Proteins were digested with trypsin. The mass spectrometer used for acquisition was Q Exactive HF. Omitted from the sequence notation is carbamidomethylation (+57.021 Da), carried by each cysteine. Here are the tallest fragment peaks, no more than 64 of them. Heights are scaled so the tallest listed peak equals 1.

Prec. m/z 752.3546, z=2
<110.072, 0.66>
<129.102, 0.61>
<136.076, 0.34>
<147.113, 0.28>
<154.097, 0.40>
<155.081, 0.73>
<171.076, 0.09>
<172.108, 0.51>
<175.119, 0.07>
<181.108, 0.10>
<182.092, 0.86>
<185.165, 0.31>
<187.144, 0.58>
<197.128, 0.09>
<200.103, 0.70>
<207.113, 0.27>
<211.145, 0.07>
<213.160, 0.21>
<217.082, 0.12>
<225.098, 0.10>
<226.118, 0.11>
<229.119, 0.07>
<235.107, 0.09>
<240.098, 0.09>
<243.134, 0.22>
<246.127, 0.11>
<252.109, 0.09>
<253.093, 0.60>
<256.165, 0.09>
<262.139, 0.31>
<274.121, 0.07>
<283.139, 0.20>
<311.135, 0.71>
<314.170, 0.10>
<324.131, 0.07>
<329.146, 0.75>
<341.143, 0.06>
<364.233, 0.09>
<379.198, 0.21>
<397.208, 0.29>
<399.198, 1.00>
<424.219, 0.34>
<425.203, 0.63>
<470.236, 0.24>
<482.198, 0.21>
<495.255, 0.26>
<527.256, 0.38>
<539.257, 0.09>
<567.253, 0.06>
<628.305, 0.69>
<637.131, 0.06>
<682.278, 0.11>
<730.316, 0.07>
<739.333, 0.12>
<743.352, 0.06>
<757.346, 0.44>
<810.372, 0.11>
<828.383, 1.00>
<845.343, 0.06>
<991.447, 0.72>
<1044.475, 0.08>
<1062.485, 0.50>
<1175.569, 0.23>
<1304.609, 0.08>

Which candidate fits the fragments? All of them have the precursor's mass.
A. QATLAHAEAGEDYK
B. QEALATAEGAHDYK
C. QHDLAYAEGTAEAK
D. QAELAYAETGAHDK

Option D.

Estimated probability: 99%
Peak annotations: {"147.11": "y1", "262.14": "y2", "399.20": "y3", "470.24": "y4", "527.26": "y5", "628.31": "y6", "757.35": "y7", "828.38": "y8", "991.45": "y9", "1062.49": "y10", "1175.57": "y11", "1304.61": "y12", "200.10": "b2", "329.15": "b3", "129.10": "y1-H2O", "739.33": "y7-H2O", "810.37": "y8-H2O", "1044.48": "y10-H2O", "182.09": "b2-H2O", "311.14": "b3-H2O", "424.22": "b4-H2O", "425.20": "b4-NH3", "495.26": "b5-H2O", "172.11": "a2", "743.35": "precursor-H2O++", "207.11": "AY-CO internal", "225.10": "HD-CO internal", "235.11": "AY internal", "243.13": "EL internal", "253.09": "HD internal", "314.17": "AEL internal", "324.13": "AHD internal", "110.07": "imm. H", "136.08": "imm. Y"}